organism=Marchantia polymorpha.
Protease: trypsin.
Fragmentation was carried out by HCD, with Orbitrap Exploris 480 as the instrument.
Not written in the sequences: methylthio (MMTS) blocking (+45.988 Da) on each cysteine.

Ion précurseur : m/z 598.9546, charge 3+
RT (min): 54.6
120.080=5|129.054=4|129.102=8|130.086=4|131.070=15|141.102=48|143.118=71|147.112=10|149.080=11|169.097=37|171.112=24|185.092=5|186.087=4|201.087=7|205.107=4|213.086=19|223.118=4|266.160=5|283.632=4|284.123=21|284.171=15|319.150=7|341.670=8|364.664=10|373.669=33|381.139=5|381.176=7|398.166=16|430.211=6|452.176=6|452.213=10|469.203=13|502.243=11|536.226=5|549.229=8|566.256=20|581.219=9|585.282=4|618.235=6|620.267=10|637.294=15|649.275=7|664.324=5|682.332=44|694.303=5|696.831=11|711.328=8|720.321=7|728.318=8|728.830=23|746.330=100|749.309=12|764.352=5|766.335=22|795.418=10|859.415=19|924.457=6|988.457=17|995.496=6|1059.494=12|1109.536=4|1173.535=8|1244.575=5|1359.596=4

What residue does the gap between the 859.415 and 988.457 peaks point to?
They sit 129.042 apart, and that matches glutamate (E) (residue mass 129.043).

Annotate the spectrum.
129.102  y1-H2O+
130.086  y1-NH3+
141.102  internal PA-CO
143.118  a2+
147.112  y1+
169.097  internal PA
171.112  b2+
185.092  internal PD-CO
186.087  internal AN
201.087  internal AE
213.086  internal PD
266.160  y2-H2O+
284.123  internal APD
284.171  y2+
341.670  y6-CH4SO++
364.664  y6-H2O++
373.669  y6++
381.176  internal PAPD
398.166  internal PDAN
430.211  y7++
452.213  internal PAPDA
469.203  internal PDANA
502.243  y4+
566.256  internal PAPDAN
585.282  y5-CH4SO+
649.275  y5+
682.332  y6-CH4SO+
696.831  y13-CH4SO++
720.321  y13-NH3++
728.318  y6-H2O+
728.830  y13++
746.330  y6+
764.352  y14++
795.418  y7-CH4SO+
859.415  y7+
924.457  y8-CH4SO+
988.457  y8+
995.496  y9-CH4SO+
1059.494  y9+
1109.536  y10-CH4SO+
1173.535  y10+
1244.575  y11+
1359.596  y12+

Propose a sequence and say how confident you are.
1. AVPAPDANAELPM[Oxidation]SMHK | highly likely
2. AVPAPDANAELPMSM[Oxidation]HK | less likely
These differ only in where the modification sits.

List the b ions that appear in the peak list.
b2.

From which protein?
Protein kinase domain-containing protein (AXG93_3271s1050, A0A176VPD0), residues 516 to 532 (shared; other genes: 1).

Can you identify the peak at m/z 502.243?
m/z 502.243 is y4+: the last 4 residues (SMHK), charge 1+.